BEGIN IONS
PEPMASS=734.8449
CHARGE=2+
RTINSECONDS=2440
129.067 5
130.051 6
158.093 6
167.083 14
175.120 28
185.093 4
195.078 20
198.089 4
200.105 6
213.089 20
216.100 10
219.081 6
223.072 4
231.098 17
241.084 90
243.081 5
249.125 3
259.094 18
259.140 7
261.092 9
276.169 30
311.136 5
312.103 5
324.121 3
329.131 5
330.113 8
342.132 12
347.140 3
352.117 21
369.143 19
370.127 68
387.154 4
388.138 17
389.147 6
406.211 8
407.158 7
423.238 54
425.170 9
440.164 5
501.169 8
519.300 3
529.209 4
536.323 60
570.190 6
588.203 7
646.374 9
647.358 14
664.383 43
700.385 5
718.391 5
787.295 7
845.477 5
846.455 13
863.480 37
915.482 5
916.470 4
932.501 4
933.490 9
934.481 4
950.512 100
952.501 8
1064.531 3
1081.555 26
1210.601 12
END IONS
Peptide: EEQ[Deamidated]MSQAQLFTR, firm, 99%
Modified residues: deamidation on Q3
Theoretical neutral mass: 1467.6664 Da
Precursor error: +6.0 ppm
Cleavages seen: 9 of 11
Source protein: Acyl-coenzyme A thioesterase THEM4 (THEM4, Q5T1C6)
Stretches of unproven order: Q6-A7
Explained peaks: 158.093 = y1-NH3+ | 175.120 = y1+ | 198.089 = int(SQ-H2O) | 200.105 = int(QA) | 216.100 = int(SQ) | 219.081 = int(MS) | 231.098 = a2+ | 241.084 = b2-H2O+ | 249.125 = int(FT) | 259.094 = b2+ | 259.140 = y2-NH3+ | 261.092 = int(Q[Deamidated]M) | 276.169 = y2+ | 329.131 = int(MSQ-H2O) | 347.140 = int(MSQ) | 370.127 = b3-H2O+ | 388.138 = b3+ | 406.211 = y3-NH3+ | 423.238 = y3+ | 501.169 = b4-H2O+ | 519.300 = y4-NH3+ | 536.323 = y4+ | 588.203 = b5-H2O+ | 646.374 = y5-H2O+ | 647.358 = y5-NH3+ | 664.383 = y5+ | 718.391 = y6-NH3+ | 787.295 = b7-H2O+ | 845.477 = y7-H2O+ | 846.455 = y7-NH3+ | 863.480 = y7+ | 932.501 = y8-H2O+ | 933.490 = y8-NH3+ | 950.512 = y8+ | 1064.531 = y9-NH3+ | 1081.555 = y9+ | 1210.601 = y10+

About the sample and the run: Organism: Homo sapiens. Protease for the digest: trypsin. The method of fragmentation was HCD.